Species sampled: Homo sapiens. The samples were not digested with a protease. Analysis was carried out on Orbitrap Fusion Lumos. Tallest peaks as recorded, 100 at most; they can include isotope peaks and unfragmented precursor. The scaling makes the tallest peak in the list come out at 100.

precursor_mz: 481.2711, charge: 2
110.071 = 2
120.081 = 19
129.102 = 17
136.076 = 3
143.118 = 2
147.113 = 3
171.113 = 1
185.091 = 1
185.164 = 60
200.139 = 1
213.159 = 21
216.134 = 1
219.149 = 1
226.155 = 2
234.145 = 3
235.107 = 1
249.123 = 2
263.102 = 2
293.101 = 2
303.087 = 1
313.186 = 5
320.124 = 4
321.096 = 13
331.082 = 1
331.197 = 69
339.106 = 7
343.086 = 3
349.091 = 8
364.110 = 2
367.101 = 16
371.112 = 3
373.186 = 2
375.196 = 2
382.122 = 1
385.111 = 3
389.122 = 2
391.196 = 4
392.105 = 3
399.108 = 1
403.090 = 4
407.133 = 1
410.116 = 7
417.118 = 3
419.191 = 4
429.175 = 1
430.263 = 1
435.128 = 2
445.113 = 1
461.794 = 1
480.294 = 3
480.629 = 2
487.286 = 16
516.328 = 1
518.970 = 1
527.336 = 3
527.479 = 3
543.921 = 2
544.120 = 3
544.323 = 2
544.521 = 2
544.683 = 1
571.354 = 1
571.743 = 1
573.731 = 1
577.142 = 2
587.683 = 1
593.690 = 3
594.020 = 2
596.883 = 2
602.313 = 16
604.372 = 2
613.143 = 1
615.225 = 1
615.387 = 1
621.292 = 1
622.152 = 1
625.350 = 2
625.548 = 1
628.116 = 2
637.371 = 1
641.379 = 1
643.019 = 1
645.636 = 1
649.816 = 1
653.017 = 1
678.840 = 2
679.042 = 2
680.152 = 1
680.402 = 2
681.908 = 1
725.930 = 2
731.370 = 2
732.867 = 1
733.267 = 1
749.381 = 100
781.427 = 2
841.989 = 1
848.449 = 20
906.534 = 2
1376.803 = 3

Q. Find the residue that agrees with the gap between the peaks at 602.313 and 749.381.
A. Between the peaks lies a gap of 147.068, matching phenylalanine (F), for which the residue mass is 147.068.

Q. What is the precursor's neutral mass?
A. 960.528 Da, found by subtracting 1.00728 from the m/z and multiplying the difference by 2.

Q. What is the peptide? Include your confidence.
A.
1. IVFDGVPSK 99%

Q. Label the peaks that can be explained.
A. 120.081 (immonium F) | 129.102 (y1-H2O) | 147.113 (y1) | 185.091 (internal PS) | 185.164 (a2) | 213.159 (b2) | 216.134 (y2-H2O) | 234.145 (y2) | 235.107 (internal FD-CO) | 263.102 (internal FD) | 313.186 (y3-H2O) | 320.124 (internal FDG) | 331.197 (y3) | 375.196 (y7^2) | 419.191 (internal VFDG) | 430.263 (y4) | 487.286 (y5) | 602.313 (y6) | 731.370 (y7-H2O) | 749.381 (y7) | 848.449 (y8)

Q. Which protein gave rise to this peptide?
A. ATP-binding cassette sub-family E member 1 (ABCE1, P61221), residues 533 to 541.

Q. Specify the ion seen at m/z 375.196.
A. m/z 375.196, ion y7^2, the last 7 residues (FDGVPSK), charge 2+.

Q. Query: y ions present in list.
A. y1, y2, y3, y4, y5, y6, y7 and y8.

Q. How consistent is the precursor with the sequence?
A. The calculated m/z equals 481.2713; accordingly, the error equals -0.4 ppm.